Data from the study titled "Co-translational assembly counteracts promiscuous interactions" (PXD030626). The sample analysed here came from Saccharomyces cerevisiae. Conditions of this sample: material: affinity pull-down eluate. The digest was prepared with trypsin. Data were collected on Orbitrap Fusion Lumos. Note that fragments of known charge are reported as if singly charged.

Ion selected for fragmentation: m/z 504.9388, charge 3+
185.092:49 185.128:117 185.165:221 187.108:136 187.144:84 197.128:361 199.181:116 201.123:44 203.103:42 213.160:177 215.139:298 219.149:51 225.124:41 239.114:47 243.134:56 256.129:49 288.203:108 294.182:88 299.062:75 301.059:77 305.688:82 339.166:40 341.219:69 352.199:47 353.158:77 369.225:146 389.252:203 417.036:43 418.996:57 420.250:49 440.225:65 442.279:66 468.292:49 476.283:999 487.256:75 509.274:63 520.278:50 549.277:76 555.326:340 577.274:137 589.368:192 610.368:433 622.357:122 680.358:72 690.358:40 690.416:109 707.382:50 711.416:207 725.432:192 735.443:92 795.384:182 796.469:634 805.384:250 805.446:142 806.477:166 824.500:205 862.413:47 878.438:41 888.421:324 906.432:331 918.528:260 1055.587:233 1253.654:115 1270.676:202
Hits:
  EINTHLDTLSTLR | 99%
Modified residues: none | Elemental formula: C64H109N19O23 | Calculated mass: 1511.7944 Da | Mass error: +0.1 ppm | Explained intensity: 40% | Protein match: Conserved oligomeric Golgi complex subunit 1 (COG1, P53079) | Position in protein: 265-277
Peak labels:
288.203 y2
389.252 y3
476.283 y4
589.368 y5
690.416 y6
805.446 y7
918.528 y8
1055.587 y9
1270.676 y11
243.134 b2
1253.654 y11-NH3
225.124 b2-H2O
339.166 b3-H2O
577.274 b5-H2O
690.358 b6-H2O
805.384 b7-H2O
906.432 b8-H2O
215.139 a2
352.199 internal-THL
353.158 internal-NTH